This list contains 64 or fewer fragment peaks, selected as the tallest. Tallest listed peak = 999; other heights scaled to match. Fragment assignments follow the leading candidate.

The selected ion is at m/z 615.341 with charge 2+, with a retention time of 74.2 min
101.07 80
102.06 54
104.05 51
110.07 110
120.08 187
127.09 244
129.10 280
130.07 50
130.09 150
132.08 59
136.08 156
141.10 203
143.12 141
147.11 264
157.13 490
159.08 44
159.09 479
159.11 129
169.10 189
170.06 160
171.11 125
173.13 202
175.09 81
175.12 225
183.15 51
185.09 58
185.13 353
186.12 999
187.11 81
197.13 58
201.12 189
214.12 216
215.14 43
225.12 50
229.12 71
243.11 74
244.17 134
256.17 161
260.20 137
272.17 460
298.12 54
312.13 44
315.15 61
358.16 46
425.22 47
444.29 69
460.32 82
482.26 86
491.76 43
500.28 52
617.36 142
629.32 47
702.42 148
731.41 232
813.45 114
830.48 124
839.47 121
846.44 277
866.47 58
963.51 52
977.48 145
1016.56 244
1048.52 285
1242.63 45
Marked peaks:
y_1+: 147.11
y_2+: 260.20
y_4+: 460.32
y_6+: 702.42
y_7+: 830.48
y_8+: 1016.56
b_2+: 214.12
y_1-H2O+: 129.10
y_1-NH3+: 130.09
y_7-NH3+: 813.45
a_2+: 186.12
imm. Q: 101.07
imm. W: 159.09
Sequence: NVWQNQSILK (99%)
Backbone bonds with an ion: 6 of 9 | Source protein: Uncharacterized protein (CAALFM_C303820CA, A0A1D8PJS8) | Organism: Candida albicans

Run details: The sample was sourced from Candida albicans. The proteins underwent trypsin digestion. Acquired on LTQ Orbitrap Elite with HCD.